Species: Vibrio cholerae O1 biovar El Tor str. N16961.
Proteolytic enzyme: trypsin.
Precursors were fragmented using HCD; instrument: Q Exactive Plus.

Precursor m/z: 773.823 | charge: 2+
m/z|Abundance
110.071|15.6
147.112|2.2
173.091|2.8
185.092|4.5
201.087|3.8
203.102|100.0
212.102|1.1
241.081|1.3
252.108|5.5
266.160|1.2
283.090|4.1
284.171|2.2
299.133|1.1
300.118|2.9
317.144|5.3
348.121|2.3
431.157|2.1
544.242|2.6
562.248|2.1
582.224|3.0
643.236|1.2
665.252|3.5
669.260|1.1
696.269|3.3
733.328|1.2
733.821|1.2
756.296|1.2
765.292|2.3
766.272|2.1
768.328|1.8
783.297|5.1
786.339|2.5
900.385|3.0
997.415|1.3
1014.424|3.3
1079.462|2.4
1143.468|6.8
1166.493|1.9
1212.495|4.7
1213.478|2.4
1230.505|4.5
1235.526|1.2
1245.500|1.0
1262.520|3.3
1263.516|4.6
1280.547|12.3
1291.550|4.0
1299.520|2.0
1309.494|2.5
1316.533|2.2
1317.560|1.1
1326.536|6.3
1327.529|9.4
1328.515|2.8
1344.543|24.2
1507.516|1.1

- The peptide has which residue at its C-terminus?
  Serine (S).

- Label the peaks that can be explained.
  203.102,y2 +PS
317.144,y3 +N
201.087,b2 +AE
348.121,b3 +M[+15.9949]
562.248,b5 +TL
786.339,b7 +SH
900.385,b8 +N
1014.424,b9 +N
1143.468,b10 +E
1230.505,b11 +S
1344.543,b12 +N
185.092,y2-H2O
299.133,y3-H2O
300.118,y3-NH3
431.157,b4-H2O
544.242,b5-H2O
768.328,b7-H2O
1212.495,b11-H2O
1213.478,b11-NH3
1280.547,b12-CH4SO
1326.536,b12-H2O
1327.529,b12-NH3
173.091,a2
212.102,internal-NP
252.108,internal-HN
110.071,immonium H

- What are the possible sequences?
  AEM[+15.9949]TLSHNNESNPS - secure

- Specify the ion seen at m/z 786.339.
  For m/z 786.339, the assignment is b7: the first 7 residues (AEMTLSH), charge 1+.

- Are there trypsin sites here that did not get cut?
  Missed cleavages: none.

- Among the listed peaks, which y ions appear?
  y2 and y3.

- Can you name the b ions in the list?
  b2, b3, b5, b7, b8, b9, b10, b11 and b12.